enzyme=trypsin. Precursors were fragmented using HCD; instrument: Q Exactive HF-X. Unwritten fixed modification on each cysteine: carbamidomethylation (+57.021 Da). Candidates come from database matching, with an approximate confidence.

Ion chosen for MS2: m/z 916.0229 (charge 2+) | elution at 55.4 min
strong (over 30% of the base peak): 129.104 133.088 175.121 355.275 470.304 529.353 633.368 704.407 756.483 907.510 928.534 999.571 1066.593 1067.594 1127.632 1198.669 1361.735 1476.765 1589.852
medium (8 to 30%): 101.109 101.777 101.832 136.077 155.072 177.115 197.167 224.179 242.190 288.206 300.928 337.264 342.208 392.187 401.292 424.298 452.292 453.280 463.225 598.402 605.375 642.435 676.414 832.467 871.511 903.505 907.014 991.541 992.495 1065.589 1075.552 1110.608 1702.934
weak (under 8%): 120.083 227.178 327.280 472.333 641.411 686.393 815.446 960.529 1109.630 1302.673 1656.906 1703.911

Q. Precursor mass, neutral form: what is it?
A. Evaluating 2 × (m/z − 1.00728) gives 1830.031 Da.

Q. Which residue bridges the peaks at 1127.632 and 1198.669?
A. The spacing of 71.037 matches alanine (A), whose residue mass is 71.037.

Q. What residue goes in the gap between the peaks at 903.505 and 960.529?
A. The two peaks differ by 57.024; this matches glycine (G), residue mass 57.021.

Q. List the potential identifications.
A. KLLDYAQAGDNIGALLR (prob. 0.99)

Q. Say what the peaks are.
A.
  101.109 a1
  136.077 Imm-Y
  175.121 y1
  224.179 b2-H2O
  227.178 internal LL
  242.190 b2
  288.206 y2
  327.280 a3
  337.264 b3-H2O
  342.208 internal LLD
  355.275 b3
  392.187 internal LDY
  401.292 y3
  452.292 b4-H2O
  453.280 b4-NH3
  463.225 internal LDYA
  470.304 b4
  472.333 y4
  529.353 y5
  605.375 a5
  633.368 b5
  642.435 y6
  676.414 a6
  686.393 b6-H2O
  704.407 b6
  756.483 y7
  815.446 b7-NH3
  832.467 b7
  871.511 y8
  903.505 b8
  907.014 precursor-H2O++
  907.510 precursor-NH3++
  928.534 y9
  960.529 b9
  999.571 y10
  1075.552 b10
  1109.630 y11-H2O
  1110.608 y11-NH3
  1127.632 y11
  1198.669 y12
  1361.735 y13
  1476.765 y14
  1589.852 y15
  1656.906 b16
  1702.934 y16

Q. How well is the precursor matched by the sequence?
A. The calculated m/z comes out at 916.0072, for an error of +17.1 ppm.